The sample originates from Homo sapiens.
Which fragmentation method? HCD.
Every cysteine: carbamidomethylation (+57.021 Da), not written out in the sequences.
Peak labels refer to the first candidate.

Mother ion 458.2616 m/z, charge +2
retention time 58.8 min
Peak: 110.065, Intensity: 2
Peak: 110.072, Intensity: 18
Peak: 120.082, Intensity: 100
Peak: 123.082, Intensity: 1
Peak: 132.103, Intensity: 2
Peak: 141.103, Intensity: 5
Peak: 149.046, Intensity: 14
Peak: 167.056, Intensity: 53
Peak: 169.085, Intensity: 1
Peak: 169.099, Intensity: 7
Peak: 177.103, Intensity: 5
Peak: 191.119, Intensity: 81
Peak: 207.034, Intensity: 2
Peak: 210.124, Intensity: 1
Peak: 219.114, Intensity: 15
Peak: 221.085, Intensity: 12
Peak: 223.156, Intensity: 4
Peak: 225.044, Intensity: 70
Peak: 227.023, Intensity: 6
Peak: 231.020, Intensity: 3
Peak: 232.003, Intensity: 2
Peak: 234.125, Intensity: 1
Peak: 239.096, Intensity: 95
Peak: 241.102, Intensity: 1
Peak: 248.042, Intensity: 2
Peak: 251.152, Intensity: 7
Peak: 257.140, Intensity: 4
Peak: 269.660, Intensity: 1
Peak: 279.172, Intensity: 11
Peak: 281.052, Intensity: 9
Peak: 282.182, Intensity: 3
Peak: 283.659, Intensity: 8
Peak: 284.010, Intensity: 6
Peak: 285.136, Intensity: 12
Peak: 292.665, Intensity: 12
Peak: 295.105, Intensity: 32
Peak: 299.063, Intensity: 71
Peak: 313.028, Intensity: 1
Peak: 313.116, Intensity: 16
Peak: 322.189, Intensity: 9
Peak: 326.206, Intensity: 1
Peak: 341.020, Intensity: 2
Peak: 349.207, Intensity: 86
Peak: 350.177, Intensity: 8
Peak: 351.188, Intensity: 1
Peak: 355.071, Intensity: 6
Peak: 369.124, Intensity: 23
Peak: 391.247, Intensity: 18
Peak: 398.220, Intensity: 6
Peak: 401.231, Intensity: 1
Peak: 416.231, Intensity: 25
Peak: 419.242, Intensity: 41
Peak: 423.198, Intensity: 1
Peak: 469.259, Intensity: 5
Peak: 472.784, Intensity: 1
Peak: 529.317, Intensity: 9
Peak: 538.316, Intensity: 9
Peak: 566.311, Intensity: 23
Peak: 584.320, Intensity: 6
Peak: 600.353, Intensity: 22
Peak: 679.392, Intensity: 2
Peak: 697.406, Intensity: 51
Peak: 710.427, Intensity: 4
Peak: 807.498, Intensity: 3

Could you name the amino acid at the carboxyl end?
Leucine or isoleucine (L/I)

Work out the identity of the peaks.
132.103 -> y1; 279.172 -> y2; 416.231 -> y3; 529.317 -> y4; 600.353 -> y5; 697.406 -> y6; 349.207 -> y6²⁺; 219.114 -> b2; 398.220 -> y3-H2O; 191.119 -> a2; 282.182 -> int PAL; 322.189 -> int ALH; 419.242 -> int PALH; 469.259 -> int ALHF; 566.311 -> int PALHF; 110.072 -> immonium H; 120.082 -> immonium F

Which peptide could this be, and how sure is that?
- AFPALHFL (99%)

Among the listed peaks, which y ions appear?
y1, y2, y3, y4, y5 and y6.

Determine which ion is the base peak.
The annotation at m/z 120.082 is immonium F, which stands for the immonium ion of phenylalanine.